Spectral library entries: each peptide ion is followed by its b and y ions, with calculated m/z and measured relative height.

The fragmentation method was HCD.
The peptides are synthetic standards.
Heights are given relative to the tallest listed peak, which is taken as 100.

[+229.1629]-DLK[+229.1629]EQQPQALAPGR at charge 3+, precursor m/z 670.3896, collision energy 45
	1200.699;5 = b6
	1194.623;8 = y11
	1072.640;9 = b5
	1065.580;12 = y10
	944.582;11 = b4
	937.521;9 = y9
	889.514;3 = b12++
	815.539;9 = b3
	809.463;73 = y8
	805.469;6 = b10++
	748.927;5 = b9++
	713.409;30 = b8++
	712.410;17 = y7
	649.379;12 = b7++
	600.853;61 = b6++
	584.352;38 = y6
	536.824;54 = b5++
	513.314;23 = y5
	472.794;51 = b4++
	458.281;31 = b2
	408.273;24 = b3++
	400.230;39 = y4
	345.197;100 = b1
	329.193;77 = y3
	232.140;7 = y2
	175.119;80 = y1

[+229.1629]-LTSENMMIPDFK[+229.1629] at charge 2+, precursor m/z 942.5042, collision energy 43
	1149.584;2 = b8
	1036.500;22 = b7
	979.548;2 = y6
	905.460;53 = b6
	848.508;5 = y5
	774.419;87 = b5
	735.424;58 = y4
	660.377;38 = b4
	638.371;7 = y3
	531.334;22 = b3
	523.344;100 = y2
	444.302;39 = b2
	376.276;43 = y1
	343.254;72 = b1

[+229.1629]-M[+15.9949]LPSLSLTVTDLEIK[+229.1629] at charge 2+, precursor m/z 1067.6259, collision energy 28
	1758.046;3 = y14
	1644.962;21 = y13
	1547.909;2 = y12
	1516.849;2 = b12
	1460.877;2 = y11
	1403.765;13 = b11
	1347.793;13 = y10
	1288.738;2 = b10
	1260.761;7 = y9
	1187.691;7 = b9
	1147.677;17 = y8
	1088.622;7 = b8
	1046.630;14 = y7
	987.575;12 = b7
	947.561;21 = y6
	879.527;11 = y14++
	874.491;11 = b6
	846.513;12 = y5
	822.985;6 = y13++
	787.459;19 = b5
	731.486;62 = y4
	674.374;6 = b4
	618.402;17 = y3
	587.342;2 = b3
	490.290;100 = b2
	489.360;43 = y2
	377.206;50 = b1
	376.276;65 = y1

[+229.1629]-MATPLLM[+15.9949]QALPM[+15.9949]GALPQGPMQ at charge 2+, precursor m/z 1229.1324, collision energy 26
	1800.962;13 = b15
	1687.878;4 = b14
	1559.820;2 = b12
	1315.732;46 = b10
	1255.617;3 = y12
	1202.647;10 = b9
	1142.533;26 = y11
	1131.610;3 = b8
	1003.552;3 = b7
	898.445;1 = y9
	856.516;4 = b6
	770.387;10 = y7
	743.432;3 = b5
	657.302;100 = y6
	560.250;1 = y5
	533.295;5 = b3
	432.248;2 = b2
	432.191;18 = y4
	375.170;7 = y3
	278.117;1 = y2
	147.076;2 = y1

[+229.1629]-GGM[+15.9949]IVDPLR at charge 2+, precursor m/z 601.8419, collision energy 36
	818.428;15 = b6
	712.435;1 = y6
	703.401;2 = b5
	604.333;3 = b4
	491.249;2 = b3
	385.256;100 = y3
	344.213;1 = b2
	287.192;2 = b1
	175.119;18 = y1

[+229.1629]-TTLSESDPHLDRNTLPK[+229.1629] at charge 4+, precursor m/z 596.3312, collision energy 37
	963.483;59 = b7
	955.495;1 = b15++
	919.484;5 = y14++
	898.952;1 = b14++
	875.968;2 = y13++
	848.456;6 = b6
	811.447;3 = y12++
	801.503;2 = y5
	767.931;2 = y11++
	761.424;13 = b5
	710.417;44 = y10++
	661.891;32 = y9++
	632.382;15 = b4
	599.637;5 = b14+++
	599.301;2 = b9++
	593.361;64 = y8++
	586.413;3 = y3
	565.955;2 = b13+++
	545.350;19 = b3
	536.819;16 = y7++
	479.306;9 = y6++
	473.947;30 = y10+++
	473.328;100 = y2
	441.596;28 = y9+++
	432.266;14 = b2
	376.276;14 = y1
	331.218;6 = b1
	237.168;18 = y2++

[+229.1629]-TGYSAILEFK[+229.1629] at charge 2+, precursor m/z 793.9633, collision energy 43
	1256.709;5 = y9
	1211.651;4 = b9
	1199.687;2 = y8
	1064.583;23 = b8
	1036.624;11 = y7
	949.592;8 = y6
	935.540;23 = b7
	878.555;11 = y5
	822.456;57 = b6
	765.471;35 = y4
	709.372;100 = b5
	652.387;33 = y3
	638.335;69 = b4
	551.303;44 = b3
	523.344;62 = y2
	388.239;47 = b2
	376.276;69 = y1
	331.218;43 = b1

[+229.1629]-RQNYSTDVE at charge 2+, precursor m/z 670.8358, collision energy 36
	1094.543;6 = b7
	597.309;5 = b8++
	547.775;100 = b7++
	490.262;3 = b6++
	439.738;4 = b5++
	396.222;1 = b4++
	386.271;1 = b1
	247.129;3 = y2
	148.060;5 = y1

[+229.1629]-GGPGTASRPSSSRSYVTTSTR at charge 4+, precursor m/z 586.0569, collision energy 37
	914.458;16 = y8
	827.426;9 = y7
	757.404;6 = b7
	723.036;30 = b20+++
	714.857;100 = y13++
	689.354;20 = b19+++
	685.679;6 = y20+++
	670.372;12 = b6
	666.672;7 = y19+++
	666.331;14 = y12++
	664.362;22 = y6
	660.343;12 = b18+++
	636.331;10 = b12++
	626.660;10 = b17+++
	622.815;9 = y11++
	599.335;28 = b5
	592.978;10 = b16+++
	592.815;4 = b11++
	579.299;10 = y10++
	565.294;62 = y5
	559.955;9 = b15+++
	557.952;3 = y15+++
	549.299;3 = b10++
	535.783;3 = y9++
	528.941;3 = y14+++
	505.601;7 = b14+++
	498.287;20 = b4
	476.590;36 = b13+++
	464.246;20 = y4
	457.256;46 = b8++
	363.199;10 = y3
	344.213;17 = b2
	287.192;4 = b1
	276.167;4 = y2
	175.119;52 = y1

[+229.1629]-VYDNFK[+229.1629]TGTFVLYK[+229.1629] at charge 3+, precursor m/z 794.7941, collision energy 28
	1027.572;33 = y13++
	922.522;50 = b12++
	888.527;100 = y11++
	865.980;67 = b11++
	816.445;50 = b10++
	751.492;33 = y4
	742.911;50 = b9++
	692.387;17 = b8++
	663.877;33 = b7++
	652.423;50 = y3
	613.353;33 = b6++
	607.329;83 = b3
	539.339;50 = y2
	376.276;33 = y1
	329.239;50 = b1

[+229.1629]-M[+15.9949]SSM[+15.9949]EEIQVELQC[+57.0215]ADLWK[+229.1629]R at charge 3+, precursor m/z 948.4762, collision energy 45
	1774.947;5 = y12
	1646.889;11 = y11
	1547.820;15 = y10
	1418.778;22 = y9
	1305.693;19 = y8
	1177.635;37 = y7
	1017.604;17 = y6
	956.390;25 = b6
	946.567;12 = y5
	831.540;100 = y4
	827.348;15 = b5
	823.948;7 = y11++
	774.414;8 = y10++
	718.456;16 = y3
	709.892;7 = y9++
	698.305;14 = b4
	653.350;6 = y8++
	589.321;7 = y7++
	551.270;21 = b3
	532.377;13 = y2
	473.787;6 = y5++
	464.238;13 = b2
	416.274;55 = y4++
	377.206;16 = b1
	266.692;5 = y2++
	175.119;81 = y1

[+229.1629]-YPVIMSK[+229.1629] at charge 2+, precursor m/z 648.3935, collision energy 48
	903.553;22 = y6
	833.479;3 = b5
	806.501;9 = y5
	707.432;26 = y4
	702.439;10 = b4
	594.348;54 = y3
	589.355;30 = b3
	490.286;25 = b2
	463.308;56 = y2
	393.234;100 = b1
	376.276;43 = y1